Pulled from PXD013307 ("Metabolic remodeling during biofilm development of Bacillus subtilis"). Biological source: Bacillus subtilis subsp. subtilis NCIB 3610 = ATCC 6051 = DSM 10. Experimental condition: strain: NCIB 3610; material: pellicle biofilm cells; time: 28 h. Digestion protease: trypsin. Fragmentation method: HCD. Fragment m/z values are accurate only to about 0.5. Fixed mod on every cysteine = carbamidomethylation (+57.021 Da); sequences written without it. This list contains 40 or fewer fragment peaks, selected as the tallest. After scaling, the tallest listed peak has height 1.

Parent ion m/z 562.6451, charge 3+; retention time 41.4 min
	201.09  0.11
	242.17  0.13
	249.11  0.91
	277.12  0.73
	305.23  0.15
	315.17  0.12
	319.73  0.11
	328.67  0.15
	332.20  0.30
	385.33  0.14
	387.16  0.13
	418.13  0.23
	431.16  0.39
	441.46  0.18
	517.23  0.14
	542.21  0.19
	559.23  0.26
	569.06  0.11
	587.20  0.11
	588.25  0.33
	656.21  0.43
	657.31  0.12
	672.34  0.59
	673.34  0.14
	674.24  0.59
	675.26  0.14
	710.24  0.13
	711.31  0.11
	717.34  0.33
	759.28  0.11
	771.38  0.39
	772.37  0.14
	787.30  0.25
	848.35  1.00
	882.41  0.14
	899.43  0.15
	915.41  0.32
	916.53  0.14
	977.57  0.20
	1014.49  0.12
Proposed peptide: RDDLSSLQVLQVGGAK
How sure: 99%
PTMs: none; Formula: C71H124N22O25; Monoisotopic mass: 1684.9108 Da; Backbone bonds with an ion: 9 of 15; From protein: 2,3-dihydroxybenzoate-AMP ligase (dhbE, P40871); Protein positions: 294-309; Taxon: Bacillus subtilis
Peak assignments: 674.24 [b6] | 672.34 [y7] | 656.21 [b6-H2O] | 431.16 [y5] | 771.38 [y8] | 915.41 [b8] | 332.20 [y4] | 559.23 [y6] | 787.30 [b7] | 542.21 [y6-NH3] | 899.43 [y9] | 673.34 [y7+i] | 882.41 [y9-NH3] | 675.26 [b6+i] | 916.53 [b8+i] | 772.37 [y8+i] | 387.16 [b3] | 1014.49 [b9] | 315.17 [y4-NH3] | 657.31 [b6-H2O+i] | 587.20 [b5] | 759.28 [a7] | 201.09 [y2-NH3]